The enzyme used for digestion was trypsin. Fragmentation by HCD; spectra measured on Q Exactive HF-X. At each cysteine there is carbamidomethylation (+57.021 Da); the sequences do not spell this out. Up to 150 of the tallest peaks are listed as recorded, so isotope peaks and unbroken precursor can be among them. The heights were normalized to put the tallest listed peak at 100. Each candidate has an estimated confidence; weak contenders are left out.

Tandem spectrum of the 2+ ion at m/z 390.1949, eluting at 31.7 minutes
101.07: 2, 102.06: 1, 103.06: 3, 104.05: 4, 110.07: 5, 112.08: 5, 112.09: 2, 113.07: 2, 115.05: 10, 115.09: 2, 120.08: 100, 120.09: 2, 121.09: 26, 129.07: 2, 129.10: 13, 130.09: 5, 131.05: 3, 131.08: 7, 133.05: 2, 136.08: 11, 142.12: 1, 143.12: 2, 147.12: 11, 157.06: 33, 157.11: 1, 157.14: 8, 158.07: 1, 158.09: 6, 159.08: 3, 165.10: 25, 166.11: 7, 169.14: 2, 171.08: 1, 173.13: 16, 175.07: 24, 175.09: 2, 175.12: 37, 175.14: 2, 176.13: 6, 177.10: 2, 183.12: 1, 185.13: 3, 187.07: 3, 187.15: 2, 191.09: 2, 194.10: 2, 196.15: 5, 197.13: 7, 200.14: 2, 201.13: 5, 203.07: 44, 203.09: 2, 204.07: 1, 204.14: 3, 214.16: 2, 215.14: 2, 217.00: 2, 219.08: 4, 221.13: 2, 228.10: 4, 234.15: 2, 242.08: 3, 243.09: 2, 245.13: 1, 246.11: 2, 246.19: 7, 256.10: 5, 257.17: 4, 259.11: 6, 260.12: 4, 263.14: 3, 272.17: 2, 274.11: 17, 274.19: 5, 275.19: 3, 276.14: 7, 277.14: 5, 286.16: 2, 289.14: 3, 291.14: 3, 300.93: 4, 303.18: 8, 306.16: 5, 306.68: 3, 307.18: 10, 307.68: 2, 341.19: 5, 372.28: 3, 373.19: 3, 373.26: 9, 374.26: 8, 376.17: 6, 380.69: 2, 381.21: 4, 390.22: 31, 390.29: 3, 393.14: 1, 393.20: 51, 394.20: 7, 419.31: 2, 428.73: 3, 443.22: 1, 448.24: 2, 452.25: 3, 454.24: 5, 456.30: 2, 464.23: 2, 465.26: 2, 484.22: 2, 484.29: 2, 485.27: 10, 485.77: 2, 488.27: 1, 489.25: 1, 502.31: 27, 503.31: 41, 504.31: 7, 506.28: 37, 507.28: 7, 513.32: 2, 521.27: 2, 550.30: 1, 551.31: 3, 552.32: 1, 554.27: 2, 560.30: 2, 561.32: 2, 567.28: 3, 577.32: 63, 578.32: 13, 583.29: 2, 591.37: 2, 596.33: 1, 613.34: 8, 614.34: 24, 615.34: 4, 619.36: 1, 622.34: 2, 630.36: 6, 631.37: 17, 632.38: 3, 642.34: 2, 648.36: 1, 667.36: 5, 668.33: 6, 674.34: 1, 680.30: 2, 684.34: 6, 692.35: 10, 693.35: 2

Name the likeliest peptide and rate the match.
* SDALSMR (99%)

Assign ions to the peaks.
104.05 immonium M; 112.09 immonium R-NH3; 157.11 y1-H2O; 158.09 y1-NH3; 175.07 a2; 175.12 y1; 176.13 y1 isotope; 203.07 b2; 204.07 b2 isotope; 246.11 a3; 256.10 b3-H2O; 272.17 int. ALS; 274.11 b3; 289.14 y2-NH3; 306.16 y2; 376.17 y3-NH3; 393.20 y3; 394.20 y3 isotope; 488.27 y4-H2O; 506.28 y4; 507.28 y4 isotope; 560.30 y5-NH3; 577.32 y5; 578.32 y5 isotope; 674.34 y6-H2O; 692.35 y6; 693.35 y6 isotope

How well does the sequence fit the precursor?
Since the calculated m/z is 390.1894, the error works out to +14.0 ppm.

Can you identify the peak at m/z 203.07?
m/z 203.07 represents b2, namely the first 2 residues (SD), charge 1+.

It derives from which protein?
Phenylalanine--tRNA ligase beta subunit (pheT, A0A1D2L887, Brochothrix thermosphacta), residues 174 to 180.

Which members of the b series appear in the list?
b2 and b3.